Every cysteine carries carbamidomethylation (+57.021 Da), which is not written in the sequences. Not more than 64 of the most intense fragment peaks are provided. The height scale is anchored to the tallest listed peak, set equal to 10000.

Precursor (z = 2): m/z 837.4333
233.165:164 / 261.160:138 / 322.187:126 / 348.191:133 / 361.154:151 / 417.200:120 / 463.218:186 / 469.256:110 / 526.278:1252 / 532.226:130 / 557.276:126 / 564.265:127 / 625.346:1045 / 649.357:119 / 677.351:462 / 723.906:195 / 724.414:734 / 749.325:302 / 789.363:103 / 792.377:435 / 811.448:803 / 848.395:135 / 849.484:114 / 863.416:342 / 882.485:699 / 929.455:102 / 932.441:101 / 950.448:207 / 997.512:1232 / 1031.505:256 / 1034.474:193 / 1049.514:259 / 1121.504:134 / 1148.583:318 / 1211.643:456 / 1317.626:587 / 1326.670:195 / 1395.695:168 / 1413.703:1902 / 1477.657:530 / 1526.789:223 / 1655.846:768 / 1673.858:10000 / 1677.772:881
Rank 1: FISDK[hydroxyisobutyryl]DASVVGFFR
Posterior probability: 0.90
Chemical formula: C78H116N18O23
Calculated mass: 1672.8461 Da
Intensity explained: 83%
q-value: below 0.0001
Protein: Protein disulfide-isomerase A3 (Pdia3, P27773)
Protein positions: 148-161
Protein's organism: Mus musculus
Stretches of unproven order: F13-R14
Assigned peaks: prec+ 1673.858, y12+ 1413.703, y4+ 526.278, y9+ 997.512, y5+ 625.346, y7+ 811.448, y6+ 724.414, y8+ 882.485, b5+ 677.351, y10+ 1211.643, b6+ 792.377, b7+ 863.416, b10+ 1148.583, b9+ 1049.514, b9-H2O+ 1031.505, y13+ 1526.789, b8+ 950.448, y11+ 1326.670, b4+ 463.218, y12-H2O+ 1395.695, a2+ 233.165, b2+ 261.160, b3+ 348.191, internal SDK[hydroxyisobutyryl]D 532.226, y2+ 322.187, internal SDK[hydroxyisobutyryl] 417.200, a5+ 649.357, y3+ 469.256, b8-H2O+ 932.441

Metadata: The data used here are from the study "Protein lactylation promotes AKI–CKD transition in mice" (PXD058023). Biological source: Mus musculus. Experimental condition: material: kidney. For digestion, trypsin was used. Mass spectrometer: timsTOF Pro. Peaks come from MaxQuant's processed lists, in which most multiply charged fragments are given as 1+.